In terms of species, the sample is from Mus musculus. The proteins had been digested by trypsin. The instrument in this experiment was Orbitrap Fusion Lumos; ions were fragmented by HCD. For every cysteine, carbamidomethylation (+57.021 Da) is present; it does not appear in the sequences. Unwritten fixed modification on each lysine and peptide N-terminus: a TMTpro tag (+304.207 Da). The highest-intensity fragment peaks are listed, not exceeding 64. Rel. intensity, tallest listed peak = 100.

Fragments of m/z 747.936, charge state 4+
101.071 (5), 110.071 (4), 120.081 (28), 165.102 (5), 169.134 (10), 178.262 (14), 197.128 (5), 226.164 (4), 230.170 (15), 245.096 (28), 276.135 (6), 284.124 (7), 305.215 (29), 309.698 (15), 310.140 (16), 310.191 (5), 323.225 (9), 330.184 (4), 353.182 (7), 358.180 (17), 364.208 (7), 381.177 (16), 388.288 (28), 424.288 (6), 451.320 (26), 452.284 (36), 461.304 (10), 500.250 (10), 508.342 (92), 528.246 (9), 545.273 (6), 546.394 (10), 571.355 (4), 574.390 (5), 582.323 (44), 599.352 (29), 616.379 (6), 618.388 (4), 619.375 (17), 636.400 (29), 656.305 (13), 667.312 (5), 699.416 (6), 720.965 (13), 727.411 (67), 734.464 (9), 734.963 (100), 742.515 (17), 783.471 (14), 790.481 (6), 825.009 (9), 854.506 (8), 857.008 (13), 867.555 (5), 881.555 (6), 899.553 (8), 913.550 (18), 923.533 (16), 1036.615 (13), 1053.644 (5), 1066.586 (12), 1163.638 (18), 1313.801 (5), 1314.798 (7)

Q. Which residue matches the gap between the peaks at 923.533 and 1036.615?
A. The interval measures 113.082 and matches leucine or isoleucine (L/I), residue mass 113.084.

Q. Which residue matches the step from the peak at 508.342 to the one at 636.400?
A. The gap amounts to 128.058; the matching residue is glutamine (Q) at residue mass 128.059.

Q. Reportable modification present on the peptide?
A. Yes. To be listed: oxidation on M9.

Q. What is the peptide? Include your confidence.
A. FFQPVLKPM(ox)LPPDAFQGK
Conf.: 0.99
Could also be: none

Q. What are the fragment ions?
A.
101.071: Imm-Q
120.081: Imm-F
169.134: internal PV-CO
197.128: internal PV
226.164: y1++
245.096: internal PM(ox)
276.135: internal FQ
284.124: internal PDA
305.215: cleaved tag
310.140: internal PPD
310.191: y3-NH3++
358.180: internal PM(ox)L
381.177: internal PPDA
424.288: a1
451.320: y1
452.284: b1
508.342: y2
528.246: internal PPDAF
546.394: internal LK
571.355: a2
582.323: y8++
599.352: b2
618.388: y3-H2O
619.375: y3-NH3
636.400: y3
656.305: internal PPDAFQ
667.312: internal PM(ox)LPPD
699.416: a3
727.411: b3
734.963: b7++
742.515: internal PVLK
783.471: y4
790.481: internal LKPM(ox)
854.506: y5
857.008: b9++
913.550: b10++
923.533: b5
1036.615: b6
1066.586: y7
1163.638: y8

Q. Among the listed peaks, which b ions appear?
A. b1, b2, b3, b5, b6, b7, b9 and b10.

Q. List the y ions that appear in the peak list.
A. y1, y2, y3, y4, y5, y7 and y8.

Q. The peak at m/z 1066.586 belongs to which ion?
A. The peak at m/z 1066.586 is the ion y7, which here means the last 7 residues (PDAFQGK), charge 1+.